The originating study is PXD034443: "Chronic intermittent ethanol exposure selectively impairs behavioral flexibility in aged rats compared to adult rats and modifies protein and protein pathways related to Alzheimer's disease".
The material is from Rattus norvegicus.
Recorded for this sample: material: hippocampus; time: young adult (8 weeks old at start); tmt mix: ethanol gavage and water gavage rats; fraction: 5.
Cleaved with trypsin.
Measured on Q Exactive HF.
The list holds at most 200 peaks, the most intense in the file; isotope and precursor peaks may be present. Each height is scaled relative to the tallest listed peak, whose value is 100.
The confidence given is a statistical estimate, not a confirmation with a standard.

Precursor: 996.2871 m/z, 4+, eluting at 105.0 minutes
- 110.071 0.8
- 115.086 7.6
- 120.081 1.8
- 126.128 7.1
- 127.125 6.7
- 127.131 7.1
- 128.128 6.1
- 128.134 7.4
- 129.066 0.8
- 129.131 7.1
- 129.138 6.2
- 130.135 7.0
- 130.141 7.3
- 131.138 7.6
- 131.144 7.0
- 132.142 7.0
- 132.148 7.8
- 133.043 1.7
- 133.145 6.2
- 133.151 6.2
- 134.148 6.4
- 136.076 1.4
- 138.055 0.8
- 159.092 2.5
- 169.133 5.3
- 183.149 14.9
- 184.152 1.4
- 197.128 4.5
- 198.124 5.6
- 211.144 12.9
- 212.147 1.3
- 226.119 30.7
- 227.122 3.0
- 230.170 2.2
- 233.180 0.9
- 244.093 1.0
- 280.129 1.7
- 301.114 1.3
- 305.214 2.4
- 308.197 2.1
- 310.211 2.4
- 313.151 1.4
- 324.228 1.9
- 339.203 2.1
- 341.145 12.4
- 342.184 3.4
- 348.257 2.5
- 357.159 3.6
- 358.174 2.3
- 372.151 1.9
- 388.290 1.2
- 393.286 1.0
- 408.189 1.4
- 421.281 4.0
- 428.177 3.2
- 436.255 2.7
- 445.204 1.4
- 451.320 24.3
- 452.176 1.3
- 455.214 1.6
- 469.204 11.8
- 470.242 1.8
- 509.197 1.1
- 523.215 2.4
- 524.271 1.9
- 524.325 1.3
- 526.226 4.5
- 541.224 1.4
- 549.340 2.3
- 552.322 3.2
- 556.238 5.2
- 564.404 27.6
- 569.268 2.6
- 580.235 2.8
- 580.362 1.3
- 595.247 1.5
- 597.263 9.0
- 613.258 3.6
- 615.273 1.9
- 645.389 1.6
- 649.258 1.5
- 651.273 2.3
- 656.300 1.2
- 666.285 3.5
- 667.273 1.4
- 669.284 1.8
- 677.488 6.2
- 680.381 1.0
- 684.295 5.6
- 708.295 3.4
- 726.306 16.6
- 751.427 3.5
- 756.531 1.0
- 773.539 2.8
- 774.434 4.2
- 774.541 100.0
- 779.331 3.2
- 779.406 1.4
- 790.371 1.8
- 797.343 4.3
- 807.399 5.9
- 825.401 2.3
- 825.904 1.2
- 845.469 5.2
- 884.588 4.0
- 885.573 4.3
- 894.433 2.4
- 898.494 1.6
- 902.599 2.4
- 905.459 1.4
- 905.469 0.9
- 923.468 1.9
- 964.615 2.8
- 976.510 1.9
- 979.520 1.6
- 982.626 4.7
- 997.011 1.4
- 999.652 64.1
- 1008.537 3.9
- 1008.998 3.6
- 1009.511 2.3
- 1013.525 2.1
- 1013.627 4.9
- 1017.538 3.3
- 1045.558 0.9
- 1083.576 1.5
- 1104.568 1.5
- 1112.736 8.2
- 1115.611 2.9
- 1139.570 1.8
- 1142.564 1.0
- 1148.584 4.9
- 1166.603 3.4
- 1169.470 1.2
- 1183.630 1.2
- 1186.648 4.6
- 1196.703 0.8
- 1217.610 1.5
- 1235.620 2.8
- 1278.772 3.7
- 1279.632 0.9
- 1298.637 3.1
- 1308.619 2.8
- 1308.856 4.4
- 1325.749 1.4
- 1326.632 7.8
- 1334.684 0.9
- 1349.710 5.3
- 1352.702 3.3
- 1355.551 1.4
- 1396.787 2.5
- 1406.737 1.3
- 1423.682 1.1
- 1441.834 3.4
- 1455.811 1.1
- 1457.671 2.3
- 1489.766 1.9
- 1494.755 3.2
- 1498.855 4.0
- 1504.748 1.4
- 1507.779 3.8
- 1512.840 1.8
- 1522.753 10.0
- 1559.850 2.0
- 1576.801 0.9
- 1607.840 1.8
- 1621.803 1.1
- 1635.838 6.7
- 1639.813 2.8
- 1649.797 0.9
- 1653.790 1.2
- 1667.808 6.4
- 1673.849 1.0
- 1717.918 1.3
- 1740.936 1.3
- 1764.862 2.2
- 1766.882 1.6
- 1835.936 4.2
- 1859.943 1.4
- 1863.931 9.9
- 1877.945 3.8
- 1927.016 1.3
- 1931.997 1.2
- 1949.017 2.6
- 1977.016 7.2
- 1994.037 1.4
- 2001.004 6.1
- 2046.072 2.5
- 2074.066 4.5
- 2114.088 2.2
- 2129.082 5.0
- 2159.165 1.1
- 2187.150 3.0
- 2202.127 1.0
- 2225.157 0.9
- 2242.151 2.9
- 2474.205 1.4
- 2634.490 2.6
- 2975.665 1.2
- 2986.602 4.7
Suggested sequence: [+42.0106]-ASPQDQGAPLPLMPDK[+304.2071]EAYGTC[+57.0215]PVLPQPILK[+304.2071] - probable, 90%
Calculated mass: 3981.1241 Da
Error: -1.2 ppm
Share of listed intensity explained: 65%
Bonds covered: 15 of 30
Protein: non-specific serine/threonine protein kinase (Araf, A6JZR2)
Protein positions: 2-32
Organism: Rattus norvegicus
Neutral mass: 3981.119 Da
Order not fixed by the main ion series: A1-D5, P9-L10, P11-L12, P14-C22, P23-V24
Assigned peaks: 126.128 tag reporter, 127.125 tag reporter, 127.131 tag reporter, 128.128 tag reporter, 128.134 tag reporter, 129.066 int GA, 129.131 tag reporter, 129.138 tag reporter, 130.135 tag reporter, 130.141 tag reporter, 131.138 tag reporter, 131.144 tag reporter, 132.142 tag reporter, 132.148 tag reporter, 133.043 immonium C(cam), 133.145 tag reporter, 133.151 tag reporter, 134.148 tag reporter, 136.076 immonium Y, 169.133 int PV-CO, 183.149 int PL-CO, 184.152 int PL-CO M+1, 197.128 int PV, 198.124 int PQ-CO, 211.144 int PL, 212.147 int PL M+1, 226.119 int PQ, 227.122 int PQ M+1, 244.093 int QD, 280.129 b3-H2O, 301.114 int DQG, 305.214 whole tag, 308.197 int PLP, 310.211 int PVL, 313.151 int SPQ, 324.228 int LPL, 339.203 int LPQ, 341.145 int PQD, 342.184 int PLM, 357.159 int C[+57.0215]PV, 372.151 int QDQ, 408.189 b4-H2O, 421.281 int PLPL, 428.177 int SPQD, 436.255 int LPQP, 451.320 y1, 469.204 int PQDQ, 470.242 int C[+57.0215]PVL, 523.215 b5-H2O, 526.226 int PQDQG, 541.224 b5, 549.340 int PQPIL, 552.322 int PLPLM, 564.404 y2, 597.263 int PQDQGA, 645.389 int PDK[+304.2071], 651.273 b6-H2O, 669.284 b6, 677.488 y3, 708.295 b7-H2O, 726.306 b7, 756.531 y4-H2O, 774.434 int PDK[+304.2071]E, 774.541 y4, 779.331 b8-H2O, 797.343 b8, 845.469 int PDK[+304.2071]EA, 885.573 y5-NH3, 902.599 y5, 982.626 y6-NH3, 999.652 y6, 1008.537 int PDK[+304.2071]EAY, 1112.736 y7, 1217.610 b12, 1308.856 y9, 2634.490 y18, 2975.665 y21